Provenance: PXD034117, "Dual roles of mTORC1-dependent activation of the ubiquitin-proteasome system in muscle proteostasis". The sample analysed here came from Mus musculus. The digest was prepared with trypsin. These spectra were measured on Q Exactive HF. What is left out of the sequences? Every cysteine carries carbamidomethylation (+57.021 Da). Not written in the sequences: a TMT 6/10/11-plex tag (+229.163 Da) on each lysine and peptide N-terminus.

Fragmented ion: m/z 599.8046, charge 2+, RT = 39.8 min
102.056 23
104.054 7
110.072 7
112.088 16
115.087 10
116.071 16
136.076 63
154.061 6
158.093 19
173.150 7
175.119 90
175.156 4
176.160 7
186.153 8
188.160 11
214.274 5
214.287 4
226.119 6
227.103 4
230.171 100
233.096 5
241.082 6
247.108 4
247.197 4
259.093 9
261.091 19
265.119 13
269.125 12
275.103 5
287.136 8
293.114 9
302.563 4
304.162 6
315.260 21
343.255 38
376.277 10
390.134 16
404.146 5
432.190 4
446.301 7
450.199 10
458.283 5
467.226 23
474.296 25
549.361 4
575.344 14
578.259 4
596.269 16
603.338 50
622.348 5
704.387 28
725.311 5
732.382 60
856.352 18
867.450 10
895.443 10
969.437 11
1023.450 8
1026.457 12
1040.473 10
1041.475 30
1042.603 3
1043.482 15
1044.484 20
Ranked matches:
  LMEEYER (confident, 99%)
Precursor mass error: +3.7 ppm
Protein match: Alpha-actinin-2 (Actn2, Q9JI91)
Order not shown by the fragments: none
Peak annotations: 102.056: imm E; 104.054: imm M; 112.088: imm R-NH3; 136.076: imm Y; 158.093: y1-NH3; 175.119: y1; 230.171: tag ion; 233.096: int. ME-CO; 241.082: int. EE-H2O; 259.093: int. EE; 261.091: int. ME; 265.119: int. EY-CO; 275.103: int. EY-H2O; 287.136: y2-NH3; 293.114: int. EY; 304.162: y2; 315.260: a1; 343.255: b1; 390.134: int. MEE; 446.301: a2; 450.199: y3-NH3; 467.226: y3; 474.296: b2; 575.344: a3; 578.259: y4-H2O; 596.269: y4; 603.338: b3; 704.387: a4; 725.311: y5; 732.382: b4; 856.352: y6; 867.450: a5; 895.443: b5